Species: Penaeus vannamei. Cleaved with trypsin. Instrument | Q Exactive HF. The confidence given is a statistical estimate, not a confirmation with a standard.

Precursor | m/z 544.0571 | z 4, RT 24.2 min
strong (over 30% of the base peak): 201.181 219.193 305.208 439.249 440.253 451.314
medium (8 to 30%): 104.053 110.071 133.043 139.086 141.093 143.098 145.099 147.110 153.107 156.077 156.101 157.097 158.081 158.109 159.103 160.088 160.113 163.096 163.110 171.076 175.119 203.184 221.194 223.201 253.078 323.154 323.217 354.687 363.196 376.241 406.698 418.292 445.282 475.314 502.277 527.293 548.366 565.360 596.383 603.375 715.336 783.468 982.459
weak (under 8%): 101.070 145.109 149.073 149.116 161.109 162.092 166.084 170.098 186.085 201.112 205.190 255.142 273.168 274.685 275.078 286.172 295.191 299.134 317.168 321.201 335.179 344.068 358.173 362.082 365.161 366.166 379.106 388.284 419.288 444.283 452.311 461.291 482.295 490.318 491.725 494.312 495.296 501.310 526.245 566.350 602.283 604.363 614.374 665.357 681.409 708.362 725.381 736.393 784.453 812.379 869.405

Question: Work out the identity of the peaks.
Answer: {"175.119": "y1", "602.283": "y6", "715.336": "y7", "358.173": "y7++", "812.379": "y8", "406.698": "y8++", "869.405": "y9", "982.459": "y10", "491.725": "y10++", "736.393": "y12++", "418.292": "b1", "475.314": "b2", "603.375": "b3", "596.383": "b6++", "681.409": "b8++", "101.070": "imm(Q)"}

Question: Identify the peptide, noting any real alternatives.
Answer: (itraq8)-IGQVGK(itraq8)P(ox)GPP(ox)GPSGER
Posterior probability: 90%
Alternative assignments: n/a

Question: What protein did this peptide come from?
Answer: Fibril-forming collagen alpha chain-like (C7M84_006818, A0A423TE44), residues 1160 to 1175; the same sequence is also encoded elsewhere (other genes: 1).

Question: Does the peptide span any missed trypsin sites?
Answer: Missed sites: 0.

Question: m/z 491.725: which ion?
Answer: m/z 491.725, ion y10++, the last 10 residues (PGPPGPSGER), charge 2+.